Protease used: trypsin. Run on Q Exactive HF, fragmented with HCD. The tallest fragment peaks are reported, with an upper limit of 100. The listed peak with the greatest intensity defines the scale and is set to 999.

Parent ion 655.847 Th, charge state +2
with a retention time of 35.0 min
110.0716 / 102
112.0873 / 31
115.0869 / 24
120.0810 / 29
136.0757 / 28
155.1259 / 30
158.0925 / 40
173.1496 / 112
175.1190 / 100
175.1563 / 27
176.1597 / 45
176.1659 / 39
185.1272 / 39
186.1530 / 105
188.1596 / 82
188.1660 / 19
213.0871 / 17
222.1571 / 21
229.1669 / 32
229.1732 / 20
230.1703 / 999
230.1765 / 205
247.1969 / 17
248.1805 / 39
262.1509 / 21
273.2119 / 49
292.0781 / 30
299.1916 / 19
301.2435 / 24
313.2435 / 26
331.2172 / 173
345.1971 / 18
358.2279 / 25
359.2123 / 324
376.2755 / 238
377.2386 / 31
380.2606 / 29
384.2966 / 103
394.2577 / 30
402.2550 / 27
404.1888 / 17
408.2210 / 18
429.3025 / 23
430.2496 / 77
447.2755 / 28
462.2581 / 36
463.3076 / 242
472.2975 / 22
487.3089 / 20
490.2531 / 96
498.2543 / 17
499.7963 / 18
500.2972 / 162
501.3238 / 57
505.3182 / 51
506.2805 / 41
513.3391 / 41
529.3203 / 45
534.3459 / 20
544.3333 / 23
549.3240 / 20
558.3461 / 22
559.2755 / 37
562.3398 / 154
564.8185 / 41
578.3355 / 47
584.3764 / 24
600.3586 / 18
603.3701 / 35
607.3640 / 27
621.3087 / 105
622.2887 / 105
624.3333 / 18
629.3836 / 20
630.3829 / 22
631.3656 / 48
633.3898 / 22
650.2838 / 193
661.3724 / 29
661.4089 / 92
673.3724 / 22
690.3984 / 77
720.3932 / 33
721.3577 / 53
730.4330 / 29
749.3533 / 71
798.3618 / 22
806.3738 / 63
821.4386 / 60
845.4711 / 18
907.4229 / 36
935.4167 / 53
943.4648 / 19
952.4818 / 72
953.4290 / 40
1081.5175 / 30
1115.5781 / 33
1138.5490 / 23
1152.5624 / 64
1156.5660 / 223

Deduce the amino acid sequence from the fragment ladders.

The 2+ precursor at m/z 655.847 corresponds to a neutral mass of 1309.679 Da.

y ladder, read from the C-terminal end, beginning with water plus a proton (19.018):
y1 376.2755: +357.2577 = K(+229.16)
y2 505.3182: +129.0427 = E
y3 562.3398: +57.0216 = G
y4 661.4089: +99.0691 = V
y5 821.4386: +160.0297 = C(+57.02)
y6 952.4818: +131.0432 = M
From the last y ion up to MH+: 358.20 = E with the terminal +229.16

Beginning at a proton (1.007), read the b ions from the N-terminus:
b1 359.2123: +358.2050 = E with the terminal +229.16
b2 490.2531: +131.0408 = M
b3 650.2838: +160.0307 = C(+57.02)
b4 749.3533: +99.0695 = V
b5 806.3738: +57.0205 = G
b6 935.4167: +129.0429 = E
The last b ion falls 357.26 short of MH+ minus water, which corresponds to K(+229.16)

The peptide matched here is (+229.16)-EMC(+57.02)VGEK(+229.16); its mass is calculated as 1309.678 Da.

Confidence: almost certain, 99%
Annotated peaks:
ion	m/z
tag ion	230.1703
a1	331.2172
b1	359.2123
y1	376.2755
a2	462.2581
y2-H2O	487.3089
b2	490.2531
y2	505.3182
y3-H2O	544.3333
y3	562.3398
a3	622.2887
b3	650.2838
y4	661.4089
a4	721.3577
b4	749.3533
b5	806.3738
y5	821.4386
a6	907.4229
b6	935.4167
y6	952.4818